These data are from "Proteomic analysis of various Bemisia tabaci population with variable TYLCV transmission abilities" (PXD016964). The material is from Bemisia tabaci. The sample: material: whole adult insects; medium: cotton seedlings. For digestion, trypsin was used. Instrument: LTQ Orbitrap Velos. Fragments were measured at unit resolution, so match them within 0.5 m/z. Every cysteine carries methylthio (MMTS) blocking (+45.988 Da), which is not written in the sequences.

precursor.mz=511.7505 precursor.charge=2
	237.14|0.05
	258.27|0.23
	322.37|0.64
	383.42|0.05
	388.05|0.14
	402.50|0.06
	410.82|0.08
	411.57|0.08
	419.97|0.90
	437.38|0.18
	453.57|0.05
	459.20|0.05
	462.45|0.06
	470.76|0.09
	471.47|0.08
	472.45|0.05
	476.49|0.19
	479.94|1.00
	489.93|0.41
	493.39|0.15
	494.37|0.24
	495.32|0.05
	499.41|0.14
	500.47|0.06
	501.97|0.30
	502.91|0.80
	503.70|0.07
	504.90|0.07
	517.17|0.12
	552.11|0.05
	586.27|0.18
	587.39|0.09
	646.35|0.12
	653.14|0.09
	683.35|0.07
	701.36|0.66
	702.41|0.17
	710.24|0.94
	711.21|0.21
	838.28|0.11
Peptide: ALKGTDDM(+15.99)R 0.99
PTMs: oxidation on M8 | Error: +0.2 ppm | Explained intensity: 60% | Backbone bonds with an ion: 7 of 8 | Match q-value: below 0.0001 | Source protein: Myofilin (BEMITA_LOCUS5618, A0A9P0AAH1) | Protein positions: 29-37 | Protein's organism: Bemisia tabaci
Explained peaks: y2 (322.37), y3 (437.38), y4 (552.11), y5 (653.14), y6 (710.24), y7 (838.28), y7++ (419.97), y8++ (476.49), b5 (471.47), b6 (586.27), b7 (701.36), y7-H2O++ (410.82), b7-H2O (683.35), precursor-H2O++ (502.91), b6 isotope (587.39), b7 isotope (702.41), y6 isotope (711.21)